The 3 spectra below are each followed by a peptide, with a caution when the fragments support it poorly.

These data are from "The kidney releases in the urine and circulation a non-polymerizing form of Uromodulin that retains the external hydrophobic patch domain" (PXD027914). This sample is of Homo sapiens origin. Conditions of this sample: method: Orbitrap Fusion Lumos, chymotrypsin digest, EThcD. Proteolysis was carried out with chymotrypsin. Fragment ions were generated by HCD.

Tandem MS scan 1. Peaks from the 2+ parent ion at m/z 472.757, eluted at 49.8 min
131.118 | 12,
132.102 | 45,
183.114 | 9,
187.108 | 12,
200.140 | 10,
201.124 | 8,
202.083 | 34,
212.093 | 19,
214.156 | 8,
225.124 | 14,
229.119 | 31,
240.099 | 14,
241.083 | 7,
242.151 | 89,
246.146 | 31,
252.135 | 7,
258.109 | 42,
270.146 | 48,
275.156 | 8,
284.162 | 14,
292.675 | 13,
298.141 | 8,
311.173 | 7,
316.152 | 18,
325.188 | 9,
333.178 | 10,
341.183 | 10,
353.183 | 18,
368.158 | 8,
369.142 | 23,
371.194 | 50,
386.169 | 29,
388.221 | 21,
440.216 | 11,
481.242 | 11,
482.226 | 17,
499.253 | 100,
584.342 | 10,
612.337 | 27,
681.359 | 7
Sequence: QELQLSNL
Confidence in the match: 55%
Also possible: IQEQISNL [35%]
The evidence is split between these peptides.
Fragment matches, assuming the first: 132.102 = y1+, 183.114 = internal LS-H2O, 201.124 = internal LS, 202.083 = internal SN, 214.156 = internal LQ-CO, 229.119 = y2-NH3+, 240.099 = b2-H2O+, 241.083 = b2-NH3+, 242.151 = internal LQ, 246.146 = y2+, 258.109 = b2+, 316.152 = y3-NH3+, 333.178 = y3+, 353.183 = b3-H2O+, 371.194 = b3+, 481.242 = b4-H2O+, 482.226 = b4-NH3+, 499.253 = b4+, 584.342 = a5+, 612.337 = b5+, 681.359 = b6-H2O+

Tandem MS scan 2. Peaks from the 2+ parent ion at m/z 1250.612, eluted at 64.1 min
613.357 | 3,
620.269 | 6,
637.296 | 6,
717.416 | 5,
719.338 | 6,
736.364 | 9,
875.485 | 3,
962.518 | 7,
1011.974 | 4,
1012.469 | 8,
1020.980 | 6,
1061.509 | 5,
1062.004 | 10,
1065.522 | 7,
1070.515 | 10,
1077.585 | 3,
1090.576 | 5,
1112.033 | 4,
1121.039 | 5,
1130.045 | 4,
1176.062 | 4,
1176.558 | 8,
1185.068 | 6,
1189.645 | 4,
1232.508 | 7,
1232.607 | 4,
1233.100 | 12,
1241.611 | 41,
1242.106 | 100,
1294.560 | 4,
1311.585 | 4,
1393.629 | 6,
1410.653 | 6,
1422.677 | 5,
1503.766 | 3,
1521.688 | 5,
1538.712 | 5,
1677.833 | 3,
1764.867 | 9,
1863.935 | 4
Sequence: QIEHEVSSSGQEVQSSAKEVTQL
Confidence in the match: 99%
Fragment matches: 620.269 = b5-NH3+, 637.296 = b5+, 717.416 = y6+, 719.338 = b6-NH3+, 736.364 = b6+, 875.485 = y8+, 962.518 = y9+, 1011.974 = b19-H2O++, 1012.469 = b19-NH3++, 1020.980 = b19++, 1061.509 = b20-H2O++, 1062.004 = b20-NH3++, 1065.522 = y20++, 1070.515 = b20++, 1090.576 = y10+, 1112.033 = b21-H2O++, 1121.039 = b21++, 1130.045 = y21++, 1176.062 = b22-H2O++, 1176.558 = b22-NH3++, 1185.068 = b22++, 1189.645 = y11+, 1241.611 = parent-H2O++, 1242.106 = parent-NH3++, 1294.560 = b12-NH3+, 1311.585 = b12+, 1393.629 = b13-NH3+, 1410.653 = b13+, 1503.766 = y14+, 1521.688 = b14-NH3+, 1538.712 = b14+, 1677.833 = y16+, 1764.867 = y17+, 1863.935 = y18+

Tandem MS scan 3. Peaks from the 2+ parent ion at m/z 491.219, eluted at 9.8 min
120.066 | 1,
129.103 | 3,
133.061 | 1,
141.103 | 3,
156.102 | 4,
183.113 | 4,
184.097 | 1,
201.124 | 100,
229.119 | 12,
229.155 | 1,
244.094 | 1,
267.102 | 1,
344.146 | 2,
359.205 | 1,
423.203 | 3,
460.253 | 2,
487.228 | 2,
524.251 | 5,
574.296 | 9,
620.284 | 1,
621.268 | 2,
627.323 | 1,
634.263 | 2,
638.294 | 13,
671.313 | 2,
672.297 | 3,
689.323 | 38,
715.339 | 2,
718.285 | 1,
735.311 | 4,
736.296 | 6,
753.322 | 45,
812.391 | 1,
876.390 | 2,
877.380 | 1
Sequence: DIDNTRM[Oxidation]T
Confidence in the match: 99%
Fragment matches: 120.066 = y1+, 201.124 = a2+, 229.119 = b2+, 267.102 = y2+, 344.146 = b3+, 359.205 = y3-CH4SO+, 423.203 = y3+, 460.253 = y4-CH4SO+, 487.228 = internal DNTR, 524.251 = y4+, 574.296 = y5-CH4SO+, 620.284 = y5-H2O+, 621.268 = y5-NH3+, 638.294 = y5+, 689.323 = y6-CH4SO+, 715.339 = b6+, 735.311 = y6-H2O+, 736.296 = y6-NH3+, 753.322 = y6+